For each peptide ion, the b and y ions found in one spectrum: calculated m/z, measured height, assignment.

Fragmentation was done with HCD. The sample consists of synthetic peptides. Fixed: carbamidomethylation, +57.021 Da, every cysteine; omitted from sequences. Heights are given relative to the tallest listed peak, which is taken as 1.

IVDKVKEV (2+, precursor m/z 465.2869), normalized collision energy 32
717.414/1.00 [y6]
816.483/0.47 [y7]
375.224/0.43 [y3]
213.160/0.26 [b2]
408.745/0.23 [y7^2+]
602.387/0.19 [y5]
474.292/0.16 [y4]
359.211/0.12 [y6^2+]
555.350/0.11 [b5]
118.086/0.10 [y1]
406.747/0.08 [b7^2+]
456.282/0.08 [b4]
328.187/0.04 [b3]
812.488/0.04 [b7]
301.697/0.03 [y5^2+]
683.445/0.03 [b6]
247.129/0.02 [y2]

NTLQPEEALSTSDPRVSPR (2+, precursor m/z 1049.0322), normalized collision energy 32
711.426/1.00 [y6]
216.098/0.09 [b2]
1386.638/0.06 [b13]
329.182/0.05 [b3]
820.916/0.05 [y15^2+]
457.241/0.04 [b4]
1640.824/0.04 [y15]
883.416/0.03 [b8]
996.500/0.03 [b9]
175.119/0.02 [y1]
272.172/0.02 [y2]
359.204/0.02 [y3]
643.347/0.02 [y12^2+]
707.868/0.02 [y13^2+]
772.389/0.02 [y14^2+]
812.378/0.02 [b7]
884.945/0.01 [y16^2+]
941.487/0.01 [y17^2+]
1014.533/0.01 [y9]

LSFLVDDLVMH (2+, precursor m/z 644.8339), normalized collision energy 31
828.392/1.00 [y7]
729.324/0.63 [y6]
287.117/0.46 [y2]
348.192/0.45 [b3]
941.476/0.41 [y8]
156.077/0.33 [y1]
201.123/0.21 [b2]
386.186/0.19 [y3]
1088.544/0.19 [y9]
1175.577/0.18 [y10]
614.297/0.17 [y5]
461.276/0.12 [b4]
499.270/0.09 [y4]
544.776/0.06 [y9^2+]
471.242/0.02 [y8^2+]
560.344/0.02 [b5]

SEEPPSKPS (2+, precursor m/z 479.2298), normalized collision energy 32
612.335/1.00 [y6]
217.082/0.70 [b2]
515.282/0.42 [y5]
306.671/0.35 [y6^2+]
203.103/0.15 [y2]
346.124/0.09 [b3]
258.145/0.08 [y5^2+]
331.198/0.05 [y3]
741.378/0.05 [y7]
418.230/0.04 [y4]

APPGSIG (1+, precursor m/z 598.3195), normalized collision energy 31
527.282/1.00 [y6]
169.097/0.49 [b2]
430.230/0.34 [y5]
523.287/0.19 [b6]
323.171/0.12 [b4]
410.203/0.10 [b5]
266.150/0.08 [b3]

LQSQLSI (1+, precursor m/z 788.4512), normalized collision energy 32
329.182/1.00 [b3]
457.241/0.85 [b4]
242.150/0.71 [b2]
219.134/0.48 [y2]
570.325/0.25 [b5]
132.102/0.20 [y1]
657.357/0.09 [b6]

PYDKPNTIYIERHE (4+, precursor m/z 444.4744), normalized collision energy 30
846.410/1.00 [y6]
570.263/0.82 [y4]
683.347/0.69 [y5]
636.323/0.52 [y10^2+]
559.946/0.51 [y13^3+]
423.709/0.41 [y6^2+]
148.060/0.35 [y1]
441.220/0.30 [y3]
700.370/0.17 [y11^2+]
285.119/0.15 [y2]
342.177/0.14 [y5^2+]
465.240/0.14 [b8^2+]
505.591/0.13 [y12^3+]
376.150/0.12 [b3]
467.249/0.12 [y11^3+]
757.884/0.12 [y12^2+]
221.114/0.11 [y3^2+]
424.551/0.10 [y10^3+]
504.245/0.10 [b4]
480.251/0.09 [y7^2+]
497.593/0.09 [b12^3+]
543.279/0.09 [b13^3+]
587.796/0.09 [y9^2+]
261.123/0.08 [b2]
959.495/0.08 [y7]
408.698/0.07 [b7^2+]
530.775/0.07 [y8^2+]
816.389/0.06 [b7]
285.635/0.05 [y4^2+]
546.772/0.05 [b9^2+]
745.886/0.05 [b12^2+]
929.473/0.04 [b8]
1060.542/0.04 [y8]
814.415/0.03 [b13^2+]
301.153/0.02 [b5^2+]
715.341/0.02 [b6]
1174.585/0.02 [y9]
1092.536/0.01 [b9]

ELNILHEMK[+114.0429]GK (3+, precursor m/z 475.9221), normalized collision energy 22
478.753/1.00 [y7^2+]
592.316/0.63 [y9^2+]
535.295/0.34 [y8^2+]
422.211/0.21 [y6^2+]
470.261/0.17 [b4]
706.355/0.06 [y5]
446.272/0.05 [y3]
648.858/0.05 [y10^2+]
204.134/0.04 [y2]
243.134/0.03 [b2]
843.414/0.03 [y6]
577.313/0.02 [y4]
956.498/0.01 [y7]